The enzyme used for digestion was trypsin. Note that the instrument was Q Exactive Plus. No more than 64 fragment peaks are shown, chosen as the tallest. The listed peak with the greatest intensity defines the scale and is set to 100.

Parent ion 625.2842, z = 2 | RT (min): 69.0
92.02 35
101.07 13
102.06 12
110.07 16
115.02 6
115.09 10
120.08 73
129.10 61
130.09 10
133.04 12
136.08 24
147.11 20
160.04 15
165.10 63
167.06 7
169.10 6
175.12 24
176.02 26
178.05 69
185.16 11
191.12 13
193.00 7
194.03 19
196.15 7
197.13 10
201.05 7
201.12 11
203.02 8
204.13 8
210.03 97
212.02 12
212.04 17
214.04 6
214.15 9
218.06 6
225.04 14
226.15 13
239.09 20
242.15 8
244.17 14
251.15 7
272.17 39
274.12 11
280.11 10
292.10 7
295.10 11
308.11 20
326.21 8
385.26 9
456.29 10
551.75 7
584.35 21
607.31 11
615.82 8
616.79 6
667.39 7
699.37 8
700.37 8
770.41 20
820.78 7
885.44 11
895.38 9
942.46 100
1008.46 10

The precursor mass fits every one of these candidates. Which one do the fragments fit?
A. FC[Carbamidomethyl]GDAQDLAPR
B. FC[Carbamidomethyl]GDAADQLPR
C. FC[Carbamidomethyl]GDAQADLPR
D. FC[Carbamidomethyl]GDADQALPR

FC[Carbamidomethyl]GDADQALPR, candidate D.

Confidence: 0.99
Peak assignments:
942.46 y9+
120.08 Imm-F
272.17 y2+
175.12 y1+
584.35 y5+
308.11 b2+
770.41 y7+
101.07 Imm-Q
133.04 Imm-C(cam)
885.44 y8+
456.29 y4+
280.11 a2+
385.26 y3+
699.37 y6+
551.75 y10++